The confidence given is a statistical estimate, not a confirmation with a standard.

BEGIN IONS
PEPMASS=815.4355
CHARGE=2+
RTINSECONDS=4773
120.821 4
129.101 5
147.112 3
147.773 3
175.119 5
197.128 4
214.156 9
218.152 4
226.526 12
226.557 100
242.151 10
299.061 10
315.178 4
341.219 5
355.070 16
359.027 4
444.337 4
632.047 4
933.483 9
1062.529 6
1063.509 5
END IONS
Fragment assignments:
147.112,y(1)
218.152,y(2)
933.483,y(9)
1062.529,y(10)
242.151,b(2)
341.219,b(3)
129.101,y(1)-H2O
214.156,a(2)
Possible identities:
* QLVNLETALNNAMAK, 90%
Mods: none; Elemental formula: C69H120N20O23S; Error: +0.5 ppm; Explained intensity: 23%; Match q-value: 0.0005; From protein: Eukaryotic translation initiation factor 3 subunit C (NIP1, S8FND6); Measured neutral mass: 1628.856 Da; Stretches of unproven order: Q1-L2, N4-L5, T7-M13

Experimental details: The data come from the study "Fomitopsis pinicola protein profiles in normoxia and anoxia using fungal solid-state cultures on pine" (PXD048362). Sample species: Fomitopsis pinicola. Proteins run briefly into SDS-PAGE, excised as a single band, trypsin digested; peptides analysed by LC-MS/MS on an Orbitrap (Q-Exactive HF / Exploris 480). Proteolytic enzyme: trypsin. Note that the instrument was Orbitrap Exploris 480.